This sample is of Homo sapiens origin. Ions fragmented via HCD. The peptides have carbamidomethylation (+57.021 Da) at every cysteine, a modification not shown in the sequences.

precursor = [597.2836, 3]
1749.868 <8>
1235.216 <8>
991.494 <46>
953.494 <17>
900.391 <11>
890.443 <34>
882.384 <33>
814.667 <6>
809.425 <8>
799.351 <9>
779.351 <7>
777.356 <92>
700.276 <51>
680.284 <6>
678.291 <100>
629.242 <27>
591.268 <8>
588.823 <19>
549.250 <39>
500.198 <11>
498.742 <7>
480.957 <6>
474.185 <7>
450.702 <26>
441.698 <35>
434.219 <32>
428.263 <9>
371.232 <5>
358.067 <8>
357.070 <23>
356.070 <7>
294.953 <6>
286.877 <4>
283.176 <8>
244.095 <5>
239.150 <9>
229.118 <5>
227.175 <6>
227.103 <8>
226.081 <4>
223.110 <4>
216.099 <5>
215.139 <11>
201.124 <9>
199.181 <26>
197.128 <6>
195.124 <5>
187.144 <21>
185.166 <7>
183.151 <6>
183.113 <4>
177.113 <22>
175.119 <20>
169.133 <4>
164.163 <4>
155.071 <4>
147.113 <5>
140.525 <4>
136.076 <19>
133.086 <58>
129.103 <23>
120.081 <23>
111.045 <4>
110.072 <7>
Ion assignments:
175.119	y1
434.219	y3
549.250	y4
678.291	y5
777.356	y6
890.443	y7
991.494	y8
227.103	b2
500.198	b5
629.242	b6
700.276	b7
799.351	b8
900.391	b9
882.384	b9-H2O
591.268	precursor-H2O^3
183.113	internal-VT-H2O
187.144	internal-TL-CO
197.128	internal-TL-H2O
201.124	internal-VT
215.139	internal-TL
229.118	internal-VE
Leading candidate: PESGEEAVTLVEDMQR
P(correct): 99%
Mods: none
Molecular formula: C73H120N20O30S
Calculated monoisotopic mass: 1788.8200 Da
Precursor error: +5.0 ppm
Protein: Zinc finger protein 263 (ZNF263, O14978)
Protein positions: 106-121
Order not fixed by the main ion series: P1-E2, S3-E5, M14-Q15